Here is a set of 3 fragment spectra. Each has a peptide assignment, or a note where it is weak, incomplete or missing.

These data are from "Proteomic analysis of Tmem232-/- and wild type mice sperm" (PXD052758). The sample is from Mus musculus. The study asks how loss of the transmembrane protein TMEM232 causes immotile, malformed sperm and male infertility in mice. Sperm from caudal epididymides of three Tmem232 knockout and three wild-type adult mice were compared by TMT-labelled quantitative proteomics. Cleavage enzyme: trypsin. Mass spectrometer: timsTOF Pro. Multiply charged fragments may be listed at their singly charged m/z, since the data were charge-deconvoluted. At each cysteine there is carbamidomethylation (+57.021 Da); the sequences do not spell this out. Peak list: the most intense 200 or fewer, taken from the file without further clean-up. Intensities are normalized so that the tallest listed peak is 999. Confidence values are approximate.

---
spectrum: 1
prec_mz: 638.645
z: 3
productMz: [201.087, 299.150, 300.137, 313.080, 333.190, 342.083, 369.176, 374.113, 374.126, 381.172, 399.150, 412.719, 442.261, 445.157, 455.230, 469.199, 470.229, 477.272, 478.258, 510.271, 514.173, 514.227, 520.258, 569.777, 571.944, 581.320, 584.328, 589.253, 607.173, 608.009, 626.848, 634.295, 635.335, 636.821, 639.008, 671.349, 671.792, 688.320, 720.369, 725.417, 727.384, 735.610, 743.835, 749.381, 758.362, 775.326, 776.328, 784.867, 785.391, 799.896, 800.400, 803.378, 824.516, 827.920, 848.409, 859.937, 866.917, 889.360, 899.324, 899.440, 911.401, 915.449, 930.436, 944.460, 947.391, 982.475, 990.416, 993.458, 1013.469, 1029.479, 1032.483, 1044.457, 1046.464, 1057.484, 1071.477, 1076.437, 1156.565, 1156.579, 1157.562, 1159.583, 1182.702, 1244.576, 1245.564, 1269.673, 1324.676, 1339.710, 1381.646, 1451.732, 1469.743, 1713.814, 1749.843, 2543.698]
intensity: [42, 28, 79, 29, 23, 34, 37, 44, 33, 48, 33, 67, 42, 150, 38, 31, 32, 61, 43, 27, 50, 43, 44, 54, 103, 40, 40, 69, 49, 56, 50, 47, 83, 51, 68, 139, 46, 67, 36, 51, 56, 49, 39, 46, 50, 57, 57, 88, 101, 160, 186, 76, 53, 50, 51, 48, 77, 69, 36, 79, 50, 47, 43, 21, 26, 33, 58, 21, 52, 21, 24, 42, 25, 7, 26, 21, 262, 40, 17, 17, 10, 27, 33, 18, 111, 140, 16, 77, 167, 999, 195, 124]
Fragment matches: none
Hits: no peptide assigned

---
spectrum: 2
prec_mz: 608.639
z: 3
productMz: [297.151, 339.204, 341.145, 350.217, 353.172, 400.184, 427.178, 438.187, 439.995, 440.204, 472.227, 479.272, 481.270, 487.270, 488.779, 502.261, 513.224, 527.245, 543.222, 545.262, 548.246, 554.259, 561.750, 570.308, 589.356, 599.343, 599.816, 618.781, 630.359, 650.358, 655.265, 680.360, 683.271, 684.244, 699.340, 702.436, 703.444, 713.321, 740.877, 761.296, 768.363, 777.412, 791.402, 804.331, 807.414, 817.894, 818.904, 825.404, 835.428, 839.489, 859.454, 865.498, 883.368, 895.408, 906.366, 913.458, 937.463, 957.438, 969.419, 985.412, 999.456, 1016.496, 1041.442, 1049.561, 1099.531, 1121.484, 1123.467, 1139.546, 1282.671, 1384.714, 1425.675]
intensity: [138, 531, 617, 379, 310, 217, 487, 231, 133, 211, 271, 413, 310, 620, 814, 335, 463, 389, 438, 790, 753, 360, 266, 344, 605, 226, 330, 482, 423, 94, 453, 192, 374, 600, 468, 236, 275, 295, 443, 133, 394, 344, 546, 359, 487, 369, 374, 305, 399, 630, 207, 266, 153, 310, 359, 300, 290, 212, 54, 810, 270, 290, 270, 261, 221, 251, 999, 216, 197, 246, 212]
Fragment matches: y5 = 589.356 | y6 = 702.436 | y7 = 839.489 | y8²⁺ = 488.779 | y9²⁺ = 570.308 | y11 = 1384.714 | y14²⁺ = 835.428 | b4 = 341.145 | b5 = 440.204 | b6 = 554.259 | b9 = 985.412 | b10²⁺ = 561.750 | int(HLV) = 350.217 | int(GEVN) = 400.184 | int(YHH) = 438.187
Hits:
* PGGEVNMYHHLVETLK [confident]
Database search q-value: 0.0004

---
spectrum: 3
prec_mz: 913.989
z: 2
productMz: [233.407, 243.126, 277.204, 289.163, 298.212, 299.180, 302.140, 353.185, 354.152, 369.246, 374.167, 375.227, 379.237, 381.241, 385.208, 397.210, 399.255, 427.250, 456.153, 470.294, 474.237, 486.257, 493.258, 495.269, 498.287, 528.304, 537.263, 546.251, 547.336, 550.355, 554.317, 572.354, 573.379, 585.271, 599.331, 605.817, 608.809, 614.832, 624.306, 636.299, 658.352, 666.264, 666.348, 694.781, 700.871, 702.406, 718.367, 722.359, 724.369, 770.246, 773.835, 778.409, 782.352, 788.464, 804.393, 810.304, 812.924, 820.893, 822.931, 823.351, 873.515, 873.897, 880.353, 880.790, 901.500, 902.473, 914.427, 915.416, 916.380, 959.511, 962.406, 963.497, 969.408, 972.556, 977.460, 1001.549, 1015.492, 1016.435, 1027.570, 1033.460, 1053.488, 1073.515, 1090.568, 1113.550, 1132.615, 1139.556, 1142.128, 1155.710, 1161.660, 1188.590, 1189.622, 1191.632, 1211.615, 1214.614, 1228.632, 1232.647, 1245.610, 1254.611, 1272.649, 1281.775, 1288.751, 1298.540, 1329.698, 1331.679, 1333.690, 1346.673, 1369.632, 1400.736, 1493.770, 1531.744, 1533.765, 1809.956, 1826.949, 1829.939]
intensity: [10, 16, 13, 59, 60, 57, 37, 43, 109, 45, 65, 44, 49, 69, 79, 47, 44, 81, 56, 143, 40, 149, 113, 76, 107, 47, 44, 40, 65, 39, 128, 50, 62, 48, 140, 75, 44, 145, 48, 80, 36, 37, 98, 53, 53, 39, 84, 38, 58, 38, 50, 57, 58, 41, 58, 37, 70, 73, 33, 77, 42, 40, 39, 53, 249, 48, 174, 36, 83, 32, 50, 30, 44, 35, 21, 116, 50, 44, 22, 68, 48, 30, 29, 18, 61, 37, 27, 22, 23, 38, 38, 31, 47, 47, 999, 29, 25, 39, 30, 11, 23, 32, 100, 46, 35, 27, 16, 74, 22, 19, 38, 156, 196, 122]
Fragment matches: y5 = 573.379 | y8 = 901.500 | y11 = 1228.632 | y11²⁺ = 614.832 | y12 = 1329.698 | y13 = 1400.736 | y13²⁺ = 700.871 | b3 = 298.212 | b4 = 427.250 | b5 = 498.287 | b6 = 599.331 | b12 = 1254.611 | y9-NH3²⁺ = 493.258 | y11-NH3 = 1211.615 | y11-H2O²⁺ = 605.817 | y15-H2O²⁺ = 812.924
Hits:
* ALLEATPETPACVVSLR [likely]